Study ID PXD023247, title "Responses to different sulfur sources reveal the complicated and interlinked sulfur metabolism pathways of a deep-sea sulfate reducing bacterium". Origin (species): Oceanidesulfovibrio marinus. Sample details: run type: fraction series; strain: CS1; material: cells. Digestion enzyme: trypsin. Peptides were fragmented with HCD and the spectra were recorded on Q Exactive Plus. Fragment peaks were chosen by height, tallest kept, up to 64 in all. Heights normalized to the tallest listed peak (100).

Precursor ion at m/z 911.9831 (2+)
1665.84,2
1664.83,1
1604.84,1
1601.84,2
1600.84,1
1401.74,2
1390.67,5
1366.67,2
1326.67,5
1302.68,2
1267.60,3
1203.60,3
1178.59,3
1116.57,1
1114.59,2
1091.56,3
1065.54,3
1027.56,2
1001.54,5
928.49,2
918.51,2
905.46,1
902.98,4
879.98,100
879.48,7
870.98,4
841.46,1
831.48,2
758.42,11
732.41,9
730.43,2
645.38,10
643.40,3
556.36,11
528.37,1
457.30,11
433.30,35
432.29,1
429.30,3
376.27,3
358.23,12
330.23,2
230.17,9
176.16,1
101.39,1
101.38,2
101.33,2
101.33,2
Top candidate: (+229.16)-QVVSDM(+15.99)SVSPDGK(+229.16) - confident, 99%
Theoretical neutral mass: 1821.9548 Da
Precursor mass error: -1.7 ppm
Backbone bonds with an ion: 11 of 12
Species: Oceanidesulfovibrio marinus
Matched peaks: 376.27 is y1 | 433.30 is y2 | 645.38 is y4 | 732.41 is y5 | 831.48 is y6 | 918.51 is y7 | 1065.54 is y8 | 1267.60 is y10 | 1366.67 is y11 | 358.23 is b1 | 457.30 is b2 | 556.36 is b3 | 643.40 is b4 | 758.42 is b5 | 905.46 is b6 | 1091.56 is b8 | 1178.59 is b9 | 1390.67 is b11 | 1001.54 is y8-CH4SO | 1116.57 is y9-CH4SO | 1203.60 is y10-CH4SO | 1302.68 is y11-CH4SO | 1401.74 is y12-CH4SO | 841.46 is b6-CH4SO | 928.49 is b7-CH4SO | 1027.56 is b8-CH4SO | 1114.59 is b9-CH4SO | 1326.67 is b11-CH4SO | 330.23 is a1 | 429.30 is a2 | 528.37 is a3 | 730.43 is a5 | 879.98 is parent-CH4SO++ | 902.98 is parent-H2O++ | 230.17 is cleaved tag